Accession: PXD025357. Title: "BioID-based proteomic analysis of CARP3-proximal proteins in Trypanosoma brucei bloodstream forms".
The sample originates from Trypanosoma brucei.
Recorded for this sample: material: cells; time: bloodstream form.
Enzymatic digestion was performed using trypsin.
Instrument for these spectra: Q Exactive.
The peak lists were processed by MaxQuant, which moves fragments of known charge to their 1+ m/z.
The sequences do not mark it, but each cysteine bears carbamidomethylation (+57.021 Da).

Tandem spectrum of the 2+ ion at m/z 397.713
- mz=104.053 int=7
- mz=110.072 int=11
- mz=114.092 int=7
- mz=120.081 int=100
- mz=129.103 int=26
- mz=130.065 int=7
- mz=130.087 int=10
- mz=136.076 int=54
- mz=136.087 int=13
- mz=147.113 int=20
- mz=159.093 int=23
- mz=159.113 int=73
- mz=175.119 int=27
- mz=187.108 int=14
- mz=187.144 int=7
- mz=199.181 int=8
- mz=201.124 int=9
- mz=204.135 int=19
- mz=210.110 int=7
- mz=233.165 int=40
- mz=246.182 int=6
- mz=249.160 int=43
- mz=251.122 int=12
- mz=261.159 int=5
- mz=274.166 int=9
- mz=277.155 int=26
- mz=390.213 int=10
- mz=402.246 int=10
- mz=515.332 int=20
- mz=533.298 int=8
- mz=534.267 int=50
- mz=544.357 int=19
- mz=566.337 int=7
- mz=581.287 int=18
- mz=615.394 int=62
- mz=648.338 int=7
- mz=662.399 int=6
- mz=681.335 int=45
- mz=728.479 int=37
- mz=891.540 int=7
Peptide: LFGSWGK (almost certain, 99%)
Elemental formula: C39H55N9O9 | Bonds covered: 5 of 6 | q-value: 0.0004 | Protein: Lipin, putative (Tb07.10C21.580, Q582G0) | Position in protein: 126-132 | Protein's organism: Trypanosoma brucei | Precursor neutral mass: 793.411 Da | Stretches of unproven order: G3-S4
Ion assignments:
- mz=104.053 int=7 = unknown
- mz=110.072 int=11 = unknown
- mz=114.092 int=7 = unknown
- mz=120.081 int=100 = immonium F
- mz=129.103 int=26 = y1-H2O
- mz=130.065 int=7 = unknown
- mz=130.087 int=10 = y1-NH3
- mz=136.076 int=54 = unknown
- mz=136.087 int=13 = unknown
- mz=147.113 int=20 = y1
- mz=159.093 int=23 = immonium W
- mz=159.113 int=73 = unknown
- mz=175.119 int=27 = unknown
- mz=187.108 int=14 = y2-NH3
- mz=187.144 int=7 = unknown
- mz=199.181 int=8 = unknown
- mz=201.124 int=9 = unknown
- mz=204.135 int=19 = y2
- mz=210.110 int=7 = unknown
- mz=233.165 int=40 = a2
- mz=246.182 int=6 = unknown
- mz=249.160 int=43 = unknown
- mz=251.122 int=12 = unknown
- mz=261.159 int=5 = b2
- mz=274.166 int=9 = unknown
- mz=277.155 int=26 = unknown
- mz=390.213 int=10 = y3
- mz=402.246 int=10 = unknown
- mz=515.332 int=20 = unknown
- mz=533.298 int=8 = unknown
- mz=534.267 int=50 = y5
- mz=544.357 int=19 = unknown
- mz=566.337 int=7 = unknown
- mz=581.287 int=18 = unknown
- mz=615.394 int=62 = unknown
- mz=648.338 int=7 = unknown
- mz=662.399 int=6 = unknown
- mz=681.335 int=45 = y6
- mz=728.479 int=37 = unknown
- mz=891.540 int=7 = unknown